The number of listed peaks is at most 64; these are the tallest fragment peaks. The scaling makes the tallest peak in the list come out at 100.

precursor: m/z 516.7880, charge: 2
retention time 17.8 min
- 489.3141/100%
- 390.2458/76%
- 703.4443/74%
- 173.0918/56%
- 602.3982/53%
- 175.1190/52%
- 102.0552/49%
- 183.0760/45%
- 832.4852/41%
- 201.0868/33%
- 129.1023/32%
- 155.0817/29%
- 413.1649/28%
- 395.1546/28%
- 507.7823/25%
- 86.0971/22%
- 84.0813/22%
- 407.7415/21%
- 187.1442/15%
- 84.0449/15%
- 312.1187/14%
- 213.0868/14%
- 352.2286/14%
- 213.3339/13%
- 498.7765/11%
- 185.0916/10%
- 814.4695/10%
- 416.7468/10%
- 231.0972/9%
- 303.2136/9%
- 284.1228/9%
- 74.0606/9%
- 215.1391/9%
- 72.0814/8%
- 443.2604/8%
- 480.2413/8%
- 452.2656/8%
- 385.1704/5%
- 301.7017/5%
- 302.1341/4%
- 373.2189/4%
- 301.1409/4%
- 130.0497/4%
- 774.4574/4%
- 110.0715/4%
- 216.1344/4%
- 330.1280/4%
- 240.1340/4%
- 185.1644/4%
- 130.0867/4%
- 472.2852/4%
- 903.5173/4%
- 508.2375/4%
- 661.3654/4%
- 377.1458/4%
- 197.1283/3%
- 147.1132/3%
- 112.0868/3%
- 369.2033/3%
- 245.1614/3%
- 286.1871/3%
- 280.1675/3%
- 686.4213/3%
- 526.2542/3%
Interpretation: EAETLVSKR (very strong)
Modified residues: none
Elemental formula: C43H77N13O16
Theoretical neutral mass: 1031.5611 Da
Intensity explained: 82%
Backbone bonds with an ion: 8 of 8
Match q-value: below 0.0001
Species: Dreissena polymorpha
Neutral mass: 1031.561 Da
Peak assignments:
- 489.3141/100% = y4
- 390.2458/76% = y3
- 703.4443/74% = y6
- 173.0918/56% = a2
- 602.3982/53% = y5
- 175.1190/52% = y1
- 102.0552/49% = a1
- 183.0760/45% = b2-H2O
- 832.4852/41% = y7
- 201.0868/33% = b2
- 129.1023/32% = none
- 155.0817/29% = none
- 413.1649/28% = b4-H2O
- 395.1546/28% = none
- 507.7823/25% = parent-H2O^2
- 86.0971/22% = imm L/I
- 84.0813/22% = imm K-NH3
- 407.7415/21% = y7-H2O^2
- 187.1442/15% = internal TL-CO
- 84.0449/15% = imm E-H2O
- 312.1187/14% = b3-H2O
- 213.0868/14% = internal ET-H2O
- 352.2286/14% = y6^2
- 213.3339/13% = none
- 498.7765/11% = none
- 185.0916/10% = none
- 814.4695/10% = y7-H2O
- 416.7468/10% = y7^2
- 231.0972/9% = internal ET
- 303.2136/9% = y2
- 284.1228/9% = none
- 74.0606/9% = imm T
- 215.1391/9% = internal TL
- 72.0814/8% = imm V
- 443.2604/8% = y8-H2O^2
- 480.2413/8% = none
- 452.2656/8% = y8^2
- 385.1704/5% = none
- 301.7017/5% = y5^2
- 302.1341/4% = a3
- 373.2189/4% = y3-NH3
- 301.1409/4% = none
- 130.0497/4% = none
- 774.4574/4% = none
- 110.0715/4% = none
- 216.1344/4% = internal SK
- 330.1280/4% = b3
- 240.1340/4% = none
- 185.1644/4% = none
- 130.0867/4% = none
- 472.2852/4% = y4-NH3
- 903.5173/4% = y8
- 508.2375/4% = none
- 661.3654/4% = none
- 377.1458/4% = none
- 197.1283/3% = internal TL-H2O
- 147.1132/3% = none
- 112.0868/3% = imm R-NH3
- 369.2033/3% = none
- 245.1614/3% = y4^2
- 286.1871/3% = y2-NH3
- 280.1675/3% = none
- 686.4213/3% = y6-NH3
- 526.2542/3% = b5-H2O

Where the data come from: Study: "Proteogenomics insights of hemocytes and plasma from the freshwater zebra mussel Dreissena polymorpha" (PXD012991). Organism of origin: Dreissena polymorpha. The protein sample was treated with trypsin for digestion. Analysis was carried out on Q Exactive.